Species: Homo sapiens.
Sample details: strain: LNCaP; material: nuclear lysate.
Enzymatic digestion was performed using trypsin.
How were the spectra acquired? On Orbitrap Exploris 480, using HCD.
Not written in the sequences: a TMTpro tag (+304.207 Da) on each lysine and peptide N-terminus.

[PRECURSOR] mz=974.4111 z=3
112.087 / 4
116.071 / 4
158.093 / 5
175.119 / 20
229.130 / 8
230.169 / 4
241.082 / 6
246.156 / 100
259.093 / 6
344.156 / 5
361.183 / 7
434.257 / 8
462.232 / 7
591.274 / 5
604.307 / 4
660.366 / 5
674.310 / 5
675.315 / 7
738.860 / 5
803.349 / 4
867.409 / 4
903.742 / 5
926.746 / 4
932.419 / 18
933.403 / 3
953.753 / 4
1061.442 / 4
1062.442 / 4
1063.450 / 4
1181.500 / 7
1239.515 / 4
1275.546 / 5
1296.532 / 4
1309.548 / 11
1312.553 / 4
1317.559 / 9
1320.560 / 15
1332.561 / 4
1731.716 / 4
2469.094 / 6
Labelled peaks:
m/z 175.119: y1
m/z 246.156: y2
m/z 361.183: y3
m/z 462.232: y4
m/z 591.274: y5
m/z 434.257: b1
m/z 158.093: y1-NH3
m/z 229.130: y2-NH3
m/z 344.156: y3-NH3
m/z 674.310: y6-CH4SO
m/z 803.349: y7-CH4SO
m/z 1061.442: y9-CH4SO
m/z 660.366: b3-NH3
m/z 241.082: int(EE-H2O)
m/z 259.093: int(EE)
m/z 112.087: imm(R-NH3)
m/z 1062.442: y9-CH4SO isotope
m/z 1063.450: y9-CH4SO 2nd isotope
Candidate: ESRQEEM[Oxidation]NSQQEEEEM[Oxidation]ETDAR
Confidence: probable, 90%
Runners-up: none
Mods: oxidation on M7 and oxidation on M16
Monoisotopic mass: 2920.2259 Da
Error: -4.9 ppm
Bonds covered: 6 of 20
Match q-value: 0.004
Source protein: Splicing factor 3B subunit 2 (SF3B2, Q13435)
Neutral mass: 2920.211 Da
Residues whose order the peaks leave open: S2-M16